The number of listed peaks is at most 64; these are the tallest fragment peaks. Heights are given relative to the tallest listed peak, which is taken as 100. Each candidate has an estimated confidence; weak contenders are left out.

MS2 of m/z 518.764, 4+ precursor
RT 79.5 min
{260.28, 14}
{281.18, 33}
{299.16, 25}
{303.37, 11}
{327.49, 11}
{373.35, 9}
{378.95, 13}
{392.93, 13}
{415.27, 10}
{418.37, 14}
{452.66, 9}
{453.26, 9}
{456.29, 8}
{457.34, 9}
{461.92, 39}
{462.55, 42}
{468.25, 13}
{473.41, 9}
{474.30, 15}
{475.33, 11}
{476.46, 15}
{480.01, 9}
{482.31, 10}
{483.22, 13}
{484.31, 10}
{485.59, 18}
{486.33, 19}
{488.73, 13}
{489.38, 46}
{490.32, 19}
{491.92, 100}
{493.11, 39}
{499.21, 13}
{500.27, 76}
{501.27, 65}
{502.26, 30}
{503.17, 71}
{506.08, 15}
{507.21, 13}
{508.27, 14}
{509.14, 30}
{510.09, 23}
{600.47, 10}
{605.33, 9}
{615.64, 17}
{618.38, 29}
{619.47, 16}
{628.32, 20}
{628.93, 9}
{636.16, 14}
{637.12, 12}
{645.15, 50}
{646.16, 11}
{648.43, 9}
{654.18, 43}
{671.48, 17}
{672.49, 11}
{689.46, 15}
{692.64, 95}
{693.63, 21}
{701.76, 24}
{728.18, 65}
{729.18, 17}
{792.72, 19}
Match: LDKENALDRAEQAEAE[Methyl]QK - 0.75; else LDKENALDRAEQAE[Methyl]AEQK - 0.10; else something else - 0.15
These differ only in where the modification sits.
Neutral mass: 2071.027 Da
Marked peaks (top candidate):
{260.28, 14} [unknown]
{281.18, 33} [unknown]
{299.16, 25} [unknown]
{303.37, 11} [unknown]
{327.49, 11} [unknown]
{373.35, 9} [unknown]
{378.95, 13} [unknown]
{392.93, 13} [b(7)^2+]
{415.27, 10} [unknown]
{418.37, 14} [y(3)]
{452.66, 9} [unknown]
{453.26, 9} [unknown]
{456.29, 8} [unknown]
{457.34, 9} [unknown]
{461.92, 39} [unknown]
{462.55, 42} [unknown]
{468.25, 13} [b(4)-18 or y(12)^3+]
{473.41, 9} [unknown]
{474.30, 15} [unknown]
{475.33, 11} [unknown]
{476.46, 15} [unknown]
{480.01, 9} [unknown]
{482.31, 10} [unknown]
{483.22, 13} [unknown]
{484.31, 10} [unknown]
{485.59, 18} [unknown]
{486.33, 19} [b(4)]
{488.73, 13} [unknown]
{489.38, 46} [y(4)]
{490.32, 19} [y(4) isotope]
{491.92, 100} [y(13)^3+]
{493.11, 39} [unknown]
{499.21, 13} [unknown]
{500.27, 76} [unknown]
{501.27, 65} [unknown]
{502.26, 30} [unknown]
{503.17, 71} [unknown]
{506.08, 15} [unknown]
{507.21, 13} [unknown]
{508.27, 14} [unknown]
{509.14, 30} [y(9)^2+]
{510.09, 23} [unknown]
{600.47, 10} [unknown]
{605.33, 9} [unknown]
{615.64, 17} [unknown]
{618.38, 29} [y(5)]
{619.47, 16} [unknown]
{628.32, 20} [b(11)^2+]
{628.93, 9} [unknown]
{636.16, 14} [unknown]
{637.12, 12} [unknown]
{645.15, 50} [y(11)^2+]
{646.16, 11} [unknown]
{648.43, 9} [unknown]
{654.18, 43} [unknown]
{671.48, 17} [b(6) or y(6)-18]
{672.49, 11} [unknown]
{689.46, 15} [y(6)]
{692.64, 95} [b(12)^2+]
{693.63, 21} [unknown]
{701.76, 24} [unknown]
{728.18, 65} [b(13)^2+]
{729.18, 17} [unknown]
{792.72, 19} [b(14)^2+]

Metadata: Taxon: Homo sapiens. Conditions of this sample: material: carotid atherosclerotic plaque tissue; clinical group: carotid atherosclerosis; method: SDS-PAGE in-gel tryptic digest, label-free LC-MS/MS; fraction: gel band 14. The protease here was trypsin. These are CID spectra. The fragment scans are low resolution (about ±0.5 m/z).